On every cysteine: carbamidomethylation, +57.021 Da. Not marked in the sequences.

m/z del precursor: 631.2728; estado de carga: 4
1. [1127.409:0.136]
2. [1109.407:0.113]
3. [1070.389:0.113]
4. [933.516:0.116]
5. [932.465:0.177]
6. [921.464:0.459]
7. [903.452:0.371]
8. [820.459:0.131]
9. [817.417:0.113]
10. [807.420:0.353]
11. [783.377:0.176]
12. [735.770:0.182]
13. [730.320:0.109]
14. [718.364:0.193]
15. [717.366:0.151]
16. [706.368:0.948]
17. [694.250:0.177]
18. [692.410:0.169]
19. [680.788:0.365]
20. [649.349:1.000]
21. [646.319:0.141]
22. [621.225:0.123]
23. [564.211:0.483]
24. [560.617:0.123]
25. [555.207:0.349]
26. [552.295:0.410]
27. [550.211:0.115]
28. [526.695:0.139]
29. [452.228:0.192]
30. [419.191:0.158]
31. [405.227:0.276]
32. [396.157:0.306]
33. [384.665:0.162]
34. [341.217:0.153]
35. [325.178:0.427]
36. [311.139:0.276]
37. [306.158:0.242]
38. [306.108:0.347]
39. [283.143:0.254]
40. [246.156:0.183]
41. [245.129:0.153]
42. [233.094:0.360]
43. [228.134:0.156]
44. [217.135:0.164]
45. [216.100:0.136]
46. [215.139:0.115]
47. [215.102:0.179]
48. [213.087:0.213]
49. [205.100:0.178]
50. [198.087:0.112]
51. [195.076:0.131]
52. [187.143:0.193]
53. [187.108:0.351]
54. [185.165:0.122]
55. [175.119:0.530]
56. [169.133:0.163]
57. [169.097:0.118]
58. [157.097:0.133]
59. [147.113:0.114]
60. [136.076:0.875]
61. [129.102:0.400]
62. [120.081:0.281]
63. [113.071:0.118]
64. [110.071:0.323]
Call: (pyro)-QHCHYCGGSGMETINTGPFVMR
P(correct): 90%
Monoisotopic mass: 2521.0395 Da | Matched intensity: 48% | From protein: DnaJ homolog subfamily A member 3, mitochondrial (DNAJA3, Q96EY1)
Identified fragments: 110.071 [imm(H)], 120.081 [imm(F)], 136.076 [imm(Y)], 175.119 [y1], 187.143 [int. TI-28], 198.087 [int. NT-18], 215.139 [int. TI], 216.100 [int. NT], 217.135 [int. PF-28], 228.134 [int. IN], 245.129 [int. PF], 306.158 [y2], 325.178 [y5^2+], 405.227 [y3], 452.228 [y8-18^2+], 552.295 [y4], 649.349 [y5], 706.368 [y6], 807.420 [y7], 903.452 [y8-18], 921.464 [y8]

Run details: The sample material stems from Homo sapiens. Fragment ions were generated by HCD.